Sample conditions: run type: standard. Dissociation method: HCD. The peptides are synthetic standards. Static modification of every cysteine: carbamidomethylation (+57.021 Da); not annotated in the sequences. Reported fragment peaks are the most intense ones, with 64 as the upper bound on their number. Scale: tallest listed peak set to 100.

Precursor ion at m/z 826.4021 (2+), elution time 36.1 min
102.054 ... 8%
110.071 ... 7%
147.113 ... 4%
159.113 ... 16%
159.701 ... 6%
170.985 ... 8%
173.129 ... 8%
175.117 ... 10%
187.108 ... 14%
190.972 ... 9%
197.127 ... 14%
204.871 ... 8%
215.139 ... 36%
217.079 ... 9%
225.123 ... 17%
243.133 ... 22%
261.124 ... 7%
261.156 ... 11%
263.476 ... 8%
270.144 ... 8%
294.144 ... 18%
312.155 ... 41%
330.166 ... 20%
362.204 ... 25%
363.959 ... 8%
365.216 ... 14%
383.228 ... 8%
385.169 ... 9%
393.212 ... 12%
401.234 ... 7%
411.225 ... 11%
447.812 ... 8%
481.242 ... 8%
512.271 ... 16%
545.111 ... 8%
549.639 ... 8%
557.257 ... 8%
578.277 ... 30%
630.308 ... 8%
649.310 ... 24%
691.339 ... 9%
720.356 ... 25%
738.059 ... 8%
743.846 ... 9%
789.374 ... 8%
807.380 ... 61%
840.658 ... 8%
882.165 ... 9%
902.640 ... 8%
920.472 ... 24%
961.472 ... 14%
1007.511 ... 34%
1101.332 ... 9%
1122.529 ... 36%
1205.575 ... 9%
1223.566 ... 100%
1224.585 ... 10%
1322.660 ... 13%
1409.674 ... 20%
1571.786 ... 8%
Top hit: ELSVTDSLSAASETGGK (99%)
Mods: none | Elemental formula: C67H114N18O30 | Precursor error: -3.1 ppm | Stretches of unproven order: E1-L2, S12-E13
Peak assignments:
102.054 ... 8% = a1
110.071 ... 7% = unassigned
147.113 ... 4% = y1
159.113 ... 16% = unassigned
159.701 ... 6% = unassigned
170.985 ... 8% = unassigned
173.129 ... 8% = unassigned
175.117 ... 10% = unassigned
187.108 ... 14% = y2-NH3
190.972 ... 9% = unassigned
197.127 ... 14% = unassigned
204.871 ... 8% = unassigned
215.139 ... 36% = a2
217.079 ... 9% = unassigned
225.123 ... 17% = b2-H2O
243.133 ... 22% = b2
261.124 ... 7% = unassigned
261.156 ... 11% = y3
263.476 ... 8% = unassigned
270.144 ... 8% = unassigned
294.144 ... 18% = unassigned
312.155 ... 41% = b3-H2O
330.166 ... 20% = b3
362.204 ... 25% = y4
363.959 ... 8% = unassigned
365.216 ... 14% = unassigned
383.228 ... 8% = unassigned
385.169 ... 9% = unassigned
393.212 ... 12% = unassigned
401.234 ... 7% = unassigned
411.225 ... 11% = b4-H2O
447.812 ... 8% = unassigned
481.242 ... 8% = unassigned
512.271 ... 16% = b5-H2O
545.111 ... 8% = unassigned
549.639 ... 8% = unassigned
557.257 ... 8% = unassigned
578.277 ... 30% = y6
630.308 ... 8% = unassigned
649.310 ... 24% = y7
691.339 ... 9% = unassigned
720.356 ... 25% = y8
738.059 ... 8% = unassigned
743.846 ... 9% = unassigned
789.374 ... 8% = y9-H2O
807.380 ... 61% = y9
840.658 ... 8% = unassigned
882.165 ... 9% = unassigned
902.640 ... 8% = unassigned
920.472 ... 24% = y10
961.472 ... 14% = unassigned
1007.511 ... 34% = y11
1101.332 ... 9% = unassigned
1122.529 ... 36% = y12
1205.575 ... 9% = y13-H2O
1223.566 ... 100% = y13
1224.585 ... 10% = unassigned
1322.660 ... 13% = y14
1409.674 ... 20% = y15
1571.786 ... 8% = unassigned